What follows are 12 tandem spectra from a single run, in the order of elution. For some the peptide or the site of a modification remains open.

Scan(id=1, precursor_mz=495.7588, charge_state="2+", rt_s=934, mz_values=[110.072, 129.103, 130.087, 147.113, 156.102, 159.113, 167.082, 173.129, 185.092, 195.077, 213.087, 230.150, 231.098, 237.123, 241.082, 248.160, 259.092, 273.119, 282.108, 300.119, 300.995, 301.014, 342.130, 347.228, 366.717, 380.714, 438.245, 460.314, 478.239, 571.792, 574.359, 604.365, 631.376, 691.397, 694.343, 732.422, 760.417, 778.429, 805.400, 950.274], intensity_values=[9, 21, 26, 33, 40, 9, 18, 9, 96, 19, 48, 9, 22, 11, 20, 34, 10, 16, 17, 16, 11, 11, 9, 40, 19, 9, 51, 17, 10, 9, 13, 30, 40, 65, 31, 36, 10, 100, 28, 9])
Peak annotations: 147.113 y1 +K; 248.160 y2 +T; 347.228 y3 +V; 604.365 y5 +GK[Lactyl]; 691.397 y6 +S; 778.429 y7 +S; 438.245 y8++ +P; 213.087 b2 +DP; 300.119 b3 +S; 129.103 y1-H2O; 130.087 y1-NH3; 230.150 y2-H2O; 760.417 y7-H2O; 380.714 y7-H2O++; 195.077 b2-H2O; 282.108 b3-H2O; 185.092 a2
Suggested sequence: DPSSGK[Lactyl]VTK
Reliability: 0.75

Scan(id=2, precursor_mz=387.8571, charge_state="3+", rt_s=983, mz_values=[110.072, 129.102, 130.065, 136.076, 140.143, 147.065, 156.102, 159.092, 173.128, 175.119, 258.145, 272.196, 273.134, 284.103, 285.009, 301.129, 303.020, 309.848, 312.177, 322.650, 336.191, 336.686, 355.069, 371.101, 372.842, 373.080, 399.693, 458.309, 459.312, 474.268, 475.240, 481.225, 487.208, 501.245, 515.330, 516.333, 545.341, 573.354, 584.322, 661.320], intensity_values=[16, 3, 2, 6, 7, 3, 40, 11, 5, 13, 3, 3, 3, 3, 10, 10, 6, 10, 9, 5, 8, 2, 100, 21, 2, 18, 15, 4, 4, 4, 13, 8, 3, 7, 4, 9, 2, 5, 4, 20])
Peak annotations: 175.119 y1 +R; 312.177 y2 +H; 475.240 y3 +Y; 661.320 y4 +W; 399.693 y5++ +H; 481.225 y6++ +Y; 501.245 b3 +K[Lactyl]YH; 322.650 y4-NH3++; 173.128 a1; 336.191 a2; 487.208 internal YHW; 110.072 imm(H); 136.076 imm(Y); 159.092 imm(W)
Suggested sequence: K[Lactyl]YHWYHR
Reliability: 0.90

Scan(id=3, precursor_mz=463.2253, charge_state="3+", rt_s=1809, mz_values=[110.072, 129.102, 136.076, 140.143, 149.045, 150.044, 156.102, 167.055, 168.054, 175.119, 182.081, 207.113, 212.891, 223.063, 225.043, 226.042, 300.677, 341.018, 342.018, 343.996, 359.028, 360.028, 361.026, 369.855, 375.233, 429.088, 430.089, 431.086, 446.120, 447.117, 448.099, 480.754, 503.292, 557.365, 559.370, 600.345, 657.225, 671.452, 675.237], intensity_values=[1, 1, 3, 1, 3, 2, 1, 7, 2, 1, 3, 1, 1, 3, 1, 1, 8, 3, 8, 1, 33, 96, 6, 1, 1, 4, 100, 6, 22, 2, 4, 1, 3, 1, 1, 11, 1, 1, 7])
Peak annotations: 175.119 y1 +R; 375.233 y2 +K[Lactyl]; 503.292 y3 +Q; 600.345 y4 +P; 300.677 y4++; 675.237 b6; 657.225 b6-H2O; 110.072 imm(H); 136.076 imm(Y)
Suggested sequence: DDHSYGIPQK[Lactyl]R
Reliability: 0.40

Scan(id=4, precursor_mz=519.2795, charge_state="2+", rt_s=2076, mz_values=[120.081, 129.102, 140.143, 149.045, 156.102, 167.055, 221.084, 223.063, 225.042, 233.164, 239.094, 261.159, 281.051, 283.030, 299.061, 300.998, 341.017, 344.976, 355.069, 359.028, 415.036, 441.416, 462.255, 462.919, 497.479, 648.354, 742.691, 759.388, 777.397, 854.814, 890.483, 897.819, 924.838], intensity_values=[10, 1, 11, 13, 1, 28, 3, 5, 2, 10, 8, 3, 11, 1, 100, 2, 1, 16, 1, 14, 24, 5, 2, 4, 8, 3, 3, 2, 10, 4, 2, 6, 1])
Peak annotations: 462.255 y3 +K[Lactyl]DK; 648.354 y5 +SV; 777.397 y6 +E; 890.483 y7 +L; 261.159 b2 +FL; 129.102 y1-H2O; 759.388 b6-NH3; 233.164 a2; 120.081 imm(F)
Suggested sequence: FLESVK[Lactyl]DK
Reliability: 0.35

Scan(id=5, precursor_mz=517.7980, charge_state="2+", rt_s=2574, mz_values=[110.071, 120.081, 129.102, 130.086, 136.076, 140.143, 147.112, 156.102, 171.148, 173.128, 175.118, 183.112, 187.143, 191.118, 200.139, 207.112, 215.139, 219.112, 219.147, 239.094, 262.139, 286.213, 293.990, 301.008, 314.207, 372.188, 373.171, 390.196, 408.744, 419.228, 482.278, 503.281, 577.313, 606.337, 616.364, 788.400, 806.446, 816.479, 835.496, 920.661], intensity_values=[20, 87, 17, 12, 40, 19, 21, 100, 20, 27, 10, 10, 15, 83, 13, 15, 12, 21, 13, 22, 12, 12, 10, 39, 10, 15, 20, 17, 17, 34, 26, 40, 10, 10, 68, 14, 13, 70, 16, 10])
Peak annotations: 147.112 y1 +K; 262.139 y2 +D; 390.196 y3 +Q; 503.281 y4 +L; 616.364 y5 +L; 816.479 y6 +K[Lactyl]; 408.744 y6++; 482.278 y7++ +F; 219.112 b2 +AF; 419.228 b3 +K[Lactyl]; 129.102 y1-H2O; 130.086 y1-NH3; 372.188 y3-H2O; 373.171 y3-NH3; 191.118 a2; 286.213 internal K[Lactyl]L-CO; 314.207 internal K[Lactyl]L; 120.081 imm(F)
Suggested sequence: AFK[Lactyl]LLQDK
Reliability: 0.90

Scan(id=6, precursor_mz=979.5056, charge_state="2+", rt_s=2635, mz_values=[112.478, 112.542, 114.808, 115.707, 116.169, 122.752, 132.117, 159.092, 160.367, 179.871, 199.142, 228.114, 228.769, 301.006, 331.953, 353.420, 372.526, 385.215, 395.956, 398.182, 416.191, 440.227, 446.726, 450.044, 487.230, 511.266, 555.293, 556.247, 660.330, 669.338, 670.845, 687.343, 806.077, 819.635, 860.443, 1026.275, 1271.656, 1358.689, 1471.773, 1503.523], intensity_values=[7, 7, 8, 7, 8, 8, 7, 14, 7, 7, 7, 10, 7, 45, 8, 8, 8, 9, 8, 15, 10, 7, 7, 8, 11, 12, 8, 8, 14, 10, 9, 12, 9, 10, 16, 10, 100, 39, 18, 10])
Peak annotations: 660.330 y5; 860.443 y6 +K[Lactyl]; 1271.656 y11; 1358.689 y12 +S; 1471.773 y13 +L; 416.191 b4; 487.230 b5 +A; 687.343 b7 +LS; 670.845 y12-H2O++; 398.182 b4-H2O; 669.338 b7-H2O; 159.092 imm(W)
Suggested sequence: AASWALSPSGAVK[Lactyl]EQQQK
Reliability: 0.40

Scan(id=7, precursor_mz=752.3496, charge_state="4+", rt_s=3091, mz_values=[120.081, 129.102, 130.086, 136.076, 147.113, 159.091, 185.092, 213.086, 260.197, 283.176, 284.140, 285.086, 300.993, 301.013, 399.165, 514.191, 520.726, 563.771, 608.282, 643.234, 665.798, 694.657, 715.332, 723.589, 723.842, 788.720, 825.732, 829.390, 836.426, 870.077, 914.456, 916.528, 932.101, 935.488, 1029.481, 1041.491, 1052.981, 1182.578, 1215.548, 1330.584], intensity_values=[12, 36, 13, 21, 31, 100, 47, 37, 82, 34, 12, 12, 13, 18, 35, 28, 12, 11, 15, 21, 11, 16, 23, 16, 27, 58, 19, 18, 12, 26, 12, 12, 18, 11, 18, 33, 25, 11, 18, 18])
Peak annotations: 147.113 y1 +K; 260.197 y2 +L; 213.086 b2 +DP; 399.165 b3 +W; 514.191 b4 +D; 643.234 b5 +E; 129.102 y1-H2O; 130.086 y1-NH3; 185.092 a2; 159.091 imm(W)
Suggested sequence: DPWDEPGK[hydroxyisobutyryl]PNN[Deamidated]VEVVDWDKDHADLK as its M+1 isotope
Reliability: 0.20
Lower-ranked matches: DPWDEPGK[hydroxyisobutyryl]PN[Deamidated]NVEVVDWDKDHADLK as its M+1 isotope (confidence 0.20)

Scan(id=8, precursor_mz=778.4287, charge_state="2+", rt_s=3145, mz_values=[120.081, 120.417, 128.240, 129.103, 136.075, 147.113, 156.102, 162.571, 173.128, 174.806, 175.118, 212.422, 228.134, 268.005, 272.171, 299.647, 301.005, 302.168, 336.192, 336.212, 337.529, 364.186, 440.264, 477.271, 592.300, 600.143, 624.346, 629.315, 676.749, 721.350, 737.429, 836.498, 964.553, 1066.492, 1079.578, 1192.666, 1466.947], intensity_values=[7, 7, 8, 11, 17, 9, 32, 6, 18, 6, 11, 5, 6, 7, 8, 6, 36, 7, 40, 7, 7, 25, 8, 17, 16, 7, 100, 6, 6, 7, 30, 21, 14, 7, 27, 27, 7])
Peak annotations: 175.118 y1 +R; 272.171 y2 +P; 440.264 y4 +PA; 624.346 y6 +PS; 737.429 y7 +I; 836.498 y8 +V; 964.553 y9 +Q; 1079.578 y10 +D; 1192.666 y11 +L; 364.186 b2 +K[Lactyl]Y; 477.271 b3 +L; 592.300 b4 +D; 173.128 a1; 336.192 a2; 228.134 internal QV; 136.075 imm(Y)
Suggested sequence: K[Lactyl]YLDQVIPSPAPR
Reliability: 0.90

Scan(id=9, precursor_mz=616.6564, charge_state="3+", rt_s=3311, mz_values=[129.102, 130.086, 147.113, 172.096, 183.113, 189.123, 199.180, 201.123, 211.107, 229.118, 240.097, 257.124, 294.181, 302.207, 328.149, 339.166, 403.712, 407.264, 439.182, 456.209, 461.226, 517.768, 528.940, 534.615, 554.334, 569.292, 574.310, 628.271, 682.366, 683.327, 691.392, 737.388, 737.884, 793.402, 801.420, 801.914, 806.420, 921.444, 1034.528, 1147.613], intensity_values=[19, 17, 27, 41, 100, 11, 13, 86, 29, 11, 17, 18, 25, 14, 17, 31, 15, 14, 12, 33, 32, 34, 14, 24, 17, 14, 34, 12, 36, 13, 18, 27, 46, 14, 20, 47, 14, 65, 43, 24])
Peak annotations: 147.113 y1 +K; 806.420 y7; 403.712 y7++; 921.444 y8 +D; 461.226 y8++; 1034.528 y9 +L; 517.768 y9++; 129.102 y1-H2O; 130.086 y1-NH3; 793.402 b14-H2O++
Suggested sequence: K[hydroxyisobutyryl]IN[Deamidated]VGVDLDM[Oxidation]AEKSPK as its M+1 isotope
Reliability: 0.35

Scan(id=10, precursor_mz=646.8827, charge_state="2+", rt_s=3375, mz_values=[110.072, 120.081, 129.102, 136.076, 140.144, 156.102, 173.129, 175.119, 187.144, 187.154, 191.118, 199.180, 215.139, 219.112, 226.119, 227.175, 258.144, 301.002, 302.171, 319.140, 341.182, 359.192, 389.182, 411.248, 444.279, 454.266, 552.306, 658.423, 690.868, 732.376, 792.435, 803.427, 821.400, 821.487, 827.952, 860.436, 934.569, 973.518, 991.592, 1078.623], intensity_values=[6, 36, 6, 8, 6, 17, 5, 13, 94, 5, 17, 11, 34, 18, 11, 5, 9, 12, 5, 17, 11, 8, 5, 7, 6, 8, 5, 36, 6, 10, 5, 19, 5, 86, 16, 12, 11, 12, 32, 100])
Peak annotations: 175.119 y1 +R; 658.423 y5; 821.487 y6 +Y; 411.248 y6++; 934.569 y7 +I; 991.592 y8 +G; 1078.623 y9 +S; 215.139 b2 +TL; 302.171 b3 +S; 359.192 b4 +G; 341.182 b4-H2O; 454.266 b5-H2O; 187.144 a2; 199.180 internal IL-CO; 227.175 internal IL; 258.144 internal GK[Lactyl]; 136.076 imm(Y)
Suggested sequence: TLSGIYGK[Lactyl]ILR
Reliability: 0.90

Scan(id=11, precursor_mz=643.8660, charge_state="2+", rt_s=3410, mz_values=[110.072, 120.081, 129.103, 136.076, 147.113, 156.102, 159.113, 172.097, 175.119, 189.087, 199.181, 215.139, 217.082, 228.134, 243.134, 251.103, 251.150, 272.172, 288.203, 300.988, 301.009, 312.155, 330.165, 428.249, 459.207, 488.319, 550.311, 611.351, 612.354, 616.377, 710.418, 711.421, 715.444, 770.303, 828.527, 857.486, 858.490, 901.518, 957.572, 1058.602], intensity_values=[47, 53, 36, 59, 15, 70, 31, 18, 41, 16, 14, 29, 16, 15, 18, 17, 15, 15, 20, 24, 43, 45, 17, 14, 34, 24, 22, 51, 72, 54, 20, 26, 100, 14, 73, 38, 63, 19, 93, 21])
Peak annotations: 175.119 y1 +R; 288.203 y2 +L; 488.319 y3 +K[Lactyl]; 616.377 y4 +Q; 715.444 y5 +V; 828.527 y6 +I; 957.572 y7 +E; 217.082 b2 +DT; 330.165 b3 +I; 459.207 b4 +E; 312.155 b3-H2O; 189.087 a2; 428.249 internal VQK[Lactyl]
Suggested sequence: DTIEIVQK[Lactyl]LR
Reliability: 0.90

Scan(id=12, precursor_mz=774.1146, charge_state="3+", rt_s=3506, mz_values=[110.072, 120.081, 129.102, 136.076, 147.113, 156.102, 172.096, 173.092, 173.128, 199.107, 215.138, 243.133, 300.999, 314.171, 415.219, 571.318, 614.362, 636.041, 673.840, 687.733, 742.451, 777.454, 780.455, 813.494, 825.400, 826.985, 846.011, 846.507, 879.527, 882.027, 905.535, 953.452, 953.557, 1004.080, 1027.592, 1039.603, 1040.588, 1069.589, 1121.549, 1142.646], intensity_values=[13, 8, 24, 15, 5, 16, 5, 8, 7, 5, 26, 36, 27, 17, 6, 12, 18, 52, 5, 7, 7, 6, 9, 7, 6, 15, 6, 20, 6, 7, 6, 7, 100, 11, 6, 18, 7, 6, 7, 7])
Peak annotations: 614.362 y6; 742.451 y7 +K; 813.494 y8 +A; 1027.592 y10 +DV; 777.454 y14++; 826.985 y15++ +V; 953.557 y18++ +PGV; 1004.080 y19++ +T; 1039.603 y20++ +A; 243.133 b2 +IE; 314.171 b3 +A; 415.219 b4 +T; 215.138 a2; 173.092 internal AT; 199.107 internal TP
Suggested sequence: IEATPGVVQK[Lactyl]VVDVAKPAVATR
Reliability: 0.35

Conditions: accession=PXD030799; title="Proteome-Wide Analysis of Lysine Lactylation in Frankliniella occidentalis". The sample was obtained from Frankliniella sp. BIOUG14947-G11. Conditions of this sample: material: whole insect; extract: anti-lactyllysine immunoaffinity enrichment. The digest was prepared with trypsin. Fragmentation: HCD; instrument: Q Exactive HF.